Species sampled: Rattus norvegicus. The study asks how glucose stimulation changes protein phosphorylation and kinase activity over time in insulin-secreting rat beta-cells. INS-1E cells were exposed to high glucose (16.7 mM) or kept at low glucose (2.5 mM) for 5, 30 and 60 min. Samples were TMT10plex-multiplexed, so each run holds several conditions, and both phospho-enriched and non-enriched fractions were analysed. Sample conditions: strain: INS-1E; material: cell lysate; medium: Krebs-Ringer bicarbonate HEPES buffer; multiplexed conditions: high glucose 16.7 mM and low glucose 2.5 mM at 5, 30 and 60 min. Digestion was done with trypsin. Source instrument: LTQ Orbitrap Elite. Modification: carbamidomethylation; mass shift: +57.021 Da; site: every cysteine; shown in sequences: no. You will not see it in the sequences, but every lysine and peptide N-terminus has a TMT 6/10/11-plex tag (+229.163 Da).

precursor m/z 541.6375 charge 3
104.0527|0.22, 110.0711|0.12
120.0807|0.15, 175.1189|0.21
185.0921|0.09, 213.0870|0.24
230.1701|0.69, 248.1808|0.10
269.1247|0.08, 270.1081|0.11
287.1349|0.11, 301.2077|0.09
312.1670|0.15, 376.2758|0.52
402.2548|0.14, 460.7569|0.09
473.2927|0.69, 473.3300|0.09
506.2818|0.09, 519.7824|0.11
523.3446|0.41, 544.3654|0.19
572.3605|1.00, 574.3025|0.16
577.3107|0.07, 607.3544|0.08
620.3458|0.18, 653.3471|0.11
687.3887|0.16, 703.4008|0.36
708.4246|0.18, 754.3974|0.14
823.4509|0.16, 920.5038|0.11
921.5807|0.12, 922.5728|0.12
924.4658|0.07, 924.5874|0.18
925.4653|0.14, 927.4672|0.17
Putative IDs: {"ATAVMPDGQFK": "near certain, 99%"}
Formula: C67[13C]8H121N15[15N]2O20S; Calculated mass: 1621.8904 Da; Precursor error: +0.2 ppm; Intensity explained: 66%; Precursor neutral mass: 1621.891 Da; Stretches of unproven order: G8-Q9
Peak annotations:
mz,ion
104.0527,imm. M
120.0807,imm. F
185.0921,int PD-CO
213.0870,int PD
230.1701,intact tag
270.1081,int PDG
301.2077,b1
376.2758,y1
402.2548,b2
460.7569,y6 2+
473.2927,b3
523.3446,y2
544.3654,a4
572.3605,b4
703.4008,b5
708.4246,y4
823.4509,y5
920.5038,y6